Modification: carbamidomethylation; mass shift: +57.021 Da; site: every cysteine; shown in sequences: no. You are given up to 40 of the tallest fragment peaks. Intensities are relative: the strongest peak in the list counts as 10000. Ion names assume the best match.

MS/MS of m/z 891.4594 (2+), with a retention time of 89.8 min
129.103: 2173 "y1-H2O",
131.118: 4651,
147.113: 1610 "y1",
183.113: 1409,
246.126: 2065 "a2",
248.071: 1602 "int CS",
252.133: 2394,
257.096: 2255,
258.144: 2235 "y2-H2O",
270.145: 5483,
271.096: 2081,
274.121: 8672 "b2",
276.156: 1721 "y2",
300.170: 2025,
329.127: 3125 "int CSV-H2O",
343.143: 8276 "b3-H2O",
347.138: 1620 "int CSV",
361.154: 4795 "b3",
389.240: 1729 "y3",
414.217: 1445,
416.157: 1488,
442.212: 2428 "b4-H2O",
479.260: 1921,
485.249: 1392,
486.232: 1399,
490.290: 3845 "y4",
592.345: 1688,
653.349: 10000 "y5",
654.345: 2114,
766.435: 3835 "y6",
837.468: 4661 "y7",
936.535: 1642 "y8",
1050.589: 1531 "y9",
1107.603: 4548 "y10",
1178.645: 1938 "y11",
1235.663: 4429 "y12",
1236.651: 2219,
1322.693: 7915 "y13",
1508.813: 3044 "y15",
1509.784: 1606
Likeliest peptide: ICSVSGAGNVAIYTIEK
Estimated probability: 99%
Modified residues: only the fixed ones
Chemical formula: C77H128N20O26S
Bond coverage: 15 of 16
Organism: Helicobacter cinaedi
Observed mass: 1780.904 Da
Order not shown by the fragments: I1-C2

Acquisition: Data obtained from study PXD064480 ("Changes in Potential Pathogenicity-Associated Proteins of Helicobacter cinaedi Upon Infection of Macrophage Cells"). The sample analysed here came from Helicobacter cinaedi CCUG 18818 = ATCC BAA-847. Sample details: strain: ATCC BAA-847. The digest was prepared with trypsin. The measurements were made on Q Exactive HF.